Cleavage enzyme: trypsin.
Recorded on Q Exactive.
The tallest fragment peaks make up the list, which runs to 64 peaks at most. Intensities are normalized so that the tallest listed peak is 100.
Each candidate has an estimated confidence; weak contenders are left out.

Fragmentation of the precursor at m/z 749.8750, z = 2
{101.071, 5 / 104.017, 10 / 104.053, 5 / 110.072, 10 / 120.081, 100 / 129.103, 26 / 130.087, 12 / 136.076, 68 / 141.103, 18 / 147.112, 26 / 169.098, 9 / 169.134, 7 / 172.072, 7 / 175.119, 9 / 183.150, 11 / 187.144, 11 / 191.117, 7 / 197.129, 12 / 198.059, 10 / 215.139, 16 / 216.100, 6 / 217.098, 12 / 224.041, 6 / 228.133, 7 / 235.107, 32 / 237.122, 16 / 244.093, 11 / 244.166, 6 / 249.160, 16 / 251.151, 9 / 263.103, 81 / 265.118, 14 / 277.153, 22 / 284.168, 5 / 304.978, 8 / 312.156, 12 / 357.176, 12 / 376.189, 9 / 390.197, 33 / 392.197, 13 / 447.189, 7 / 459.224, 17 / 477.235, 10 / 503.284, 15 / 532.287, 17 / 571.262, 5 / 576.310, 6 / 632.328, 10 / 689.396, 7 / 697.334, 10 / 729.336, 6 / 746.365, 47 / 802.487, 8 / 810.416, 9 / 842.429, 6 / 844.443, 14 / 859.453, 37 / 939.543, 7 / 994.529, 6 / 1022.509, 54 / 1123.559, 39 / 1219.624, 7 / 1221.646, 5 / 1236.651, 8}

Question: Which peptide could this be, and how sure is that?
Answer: FDLTYINELNEK
Certainty: 0.99

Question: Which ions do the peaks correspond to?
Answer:
- imm. F, 120.081
- b2+, 263.103
- imm. Y, 136.076
- y8+, 1022.509
- y6+, 746.365
- y9+, 1123.559
- y7+, 859.453
- y3+, 390.197
- a2+, 235.107
- y1+, 147.112
- y1-H2O+, 129.103
- int. YI, 277.153
- b4-H2O+, 459.224
- int. YI-CO, 249.160
- int. TY-CO, 237.122
- int. LT, 215.139
- y4+, 503.284
- int. TY, 265.118
- int. INE, 357.176
- y1-NH3+, 130.087
- int. LT-H2O, 197.129
- int. NE, 244.093
- int. LT-CO, 187.144
- b4+, 477.235
- y5+, 632.328
- b3+, 376.189
- y10+, 1236.651
- y10-NH3+, 1219.624
- int. IN, 228.133
- y6-NH3+, 729.336
- int. NE-CO, 216.100
- y7-NH3+, 842.429

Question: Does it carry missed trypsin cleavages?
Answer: No, none.